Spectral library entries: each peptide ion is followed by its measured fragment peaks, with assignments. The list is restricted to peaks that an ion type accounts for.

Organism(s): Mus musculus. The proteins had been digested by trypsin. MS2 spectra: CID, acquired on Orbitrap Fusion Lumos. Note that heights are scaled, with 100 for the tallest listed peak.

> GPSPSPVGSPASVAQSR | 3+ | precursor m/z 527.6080
231.13	5	y4++
262.15	11	y2
324.18	12	y6++
390.21	44	y3
408.22	26	y8++
426.20	7	b5
461.25	100	y4
480.25	10	y10++
521.60	95	precursor-H2O+++
560.32	15	y5
578.31	9	y12++
622.32	12	b7
647.35	19	y6
670.35	8	y14++
748.36	9	b9-H2O
766.38	12	b9
934.46	15	b11
1003.49	10	b12-H2O
1021.50	9	b12
Est. probability: 99%

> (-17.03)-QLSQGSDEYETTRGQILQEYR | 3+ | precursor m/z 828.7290
338.18	6	y2
422.20	7	b4-H2O
440.22	9	b4
467.23	8	y3
497.24	10	b5
566.26	6	b6-H2O
581.82	9	y9++
584.27	8	b6
595.29	18	y4
632.35	8	y10++
682.87	23	y11++
708.37	32	y5
725.01	20	y18+++
730.82	15	b13-H2O++
739.83	3	b13++
740.33	3	b13++ isotope
747.39	18	y12++
754.02	38	y19+++
810.33	5	b8-H2O
821.45	16	y6
832.37	4	b15++
832.87	5	b15++ isotope
879.90	3	b16-H2O++
880.40	7	b16-NH3++
888.91	32	b16++
893.45	11	y14++
945.45	10	b17++
950.96	29	y15++
991.40	7	b9
994.48	26	y16++
1006.54	19	y8
1013.98	18	y17-H2O++
1014.48	25	y17-NH3++
1022.99	100	y17++
1074.00	7	b19++
1074.50	11	b19++ isotope
1078.50	4	y18-NH3++
1120.45	8	b10
1155.53	9	b20++
1304.53	4	b12-H2O
Est. probability: 99%

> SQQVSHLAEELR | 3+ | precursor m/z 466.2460
288.20	6	y2
344.16	4	b3
390.71	2	b7++
417.25	2	y3
426.22	7	b8++
434.24	3	y7++
443.23	3	b4
460.24	2	precursor-H2O+++
460.57	8	precursor-NH3+++
477.76	13	y8++
490.75	3	b9++
527.29	22	y9++
546.29	11	y4
555.27	3	b10++
582.31	14	y10-H2O++
582.81	20	y10-NH3++
591.32	100	y10++
617.33	7	y5
646.84	4	y11-NH3++
730.41	2	y6
Est. probability: 99%

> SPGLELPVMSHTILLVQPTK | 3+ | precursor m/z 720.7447
327.20	11	y3-H2O
345.22	9	y3
355.20	14	b4
466.23	8	b5-H2O
484.24	16	b5
572.34	13	y5
597.33	25	b6
616.32	8	b12-H2O++
625.32	14	b12++
672.85	12	b13-H2O++
681.86	17	b13++
685.43	14	y6
691.73	14	y19+++
692.07	25	y19+++ isotope
714.74	34	precursor-H2O+++
773.45	17	y14-H2O++
782.45	83	y14++
794.94	10	b15++
798.51	25	y7
830.49	14	y15-NH3++
839.00	62	y15++
894.51	19	y16-H2O++
895.01	26	y16-NH3++
903.52	100	y16++
908.51	10	b17++
911.60	10	y8
960.06	15	y17++
980.07	15	y18-NH3++
988.57	41	y18++
1012.64	10	y9
1028.58	7	y19-NH3++
Est. probability: 99%